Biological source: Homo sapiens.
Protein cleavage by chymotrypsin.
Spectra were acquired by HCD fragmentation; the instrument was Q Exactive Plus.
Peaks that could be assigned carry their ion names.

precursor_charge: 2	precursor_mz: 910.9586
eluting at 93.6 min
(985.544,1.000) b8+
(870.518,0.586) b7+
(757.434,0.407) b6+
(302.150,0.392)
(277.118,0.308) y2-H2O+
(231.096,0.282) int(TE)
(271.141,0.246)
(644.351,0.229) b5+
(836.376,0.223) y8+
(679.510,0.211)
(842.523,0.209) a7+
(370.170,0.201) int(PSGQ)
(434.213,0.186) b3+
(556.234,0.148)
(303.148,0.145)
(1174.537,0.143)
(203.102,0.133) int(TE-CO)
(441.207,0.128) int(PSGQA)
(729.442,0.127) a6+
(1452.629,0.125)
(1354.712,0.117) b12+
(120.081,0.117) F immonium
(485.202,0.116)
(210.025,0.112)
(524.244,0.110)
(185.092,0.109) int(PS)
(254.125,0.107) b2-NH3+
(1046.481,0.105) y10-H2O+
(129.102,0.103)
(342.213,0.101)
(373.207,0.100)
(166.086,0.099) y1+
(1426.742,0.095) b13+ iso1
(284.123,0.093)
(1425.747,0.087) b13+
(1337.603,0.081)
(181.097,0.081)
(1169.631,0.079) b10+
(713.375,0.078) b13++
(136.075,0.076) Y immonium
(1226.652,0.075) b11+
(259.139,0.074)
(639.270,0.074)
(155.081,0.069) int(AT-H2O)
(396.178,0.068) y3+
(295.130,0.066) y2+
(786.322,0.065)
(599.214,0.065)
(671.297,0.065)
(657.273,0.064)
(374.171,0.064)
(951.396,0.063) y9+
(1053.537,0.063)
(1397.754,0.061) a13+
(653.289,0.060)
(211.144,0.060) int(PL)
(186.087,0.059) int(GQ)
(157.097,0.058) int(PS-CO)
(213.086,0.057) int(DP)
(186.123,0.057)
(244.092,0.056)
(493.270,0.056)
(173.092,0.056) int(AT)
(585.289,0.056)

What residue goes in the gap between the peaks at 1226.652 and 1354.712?
Gap: 128.060 | Match: glutamine (Q) | Residue mass: 128.059

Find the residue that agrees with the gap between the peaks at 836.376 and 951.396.
Spacing 115.020 -> aspartate (D), residue mass 115.027.

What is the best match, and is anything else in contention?
1. NRYPLIIDPSGQATEF [0.99]

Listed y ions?
y1, y2, y3, y8 and y9.

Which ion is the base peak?
The ion b8+ accounts for m/z 985.544: the first 8 residues (NRYPLIID), charge 1+.

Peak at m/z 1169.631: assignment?
The ion observed at m/z 1169.631 is b10+. It represents the first 10 residues (NRYPLIIDPS), charge 1+.

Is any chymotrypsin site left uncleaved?
1, C-terminal to L5.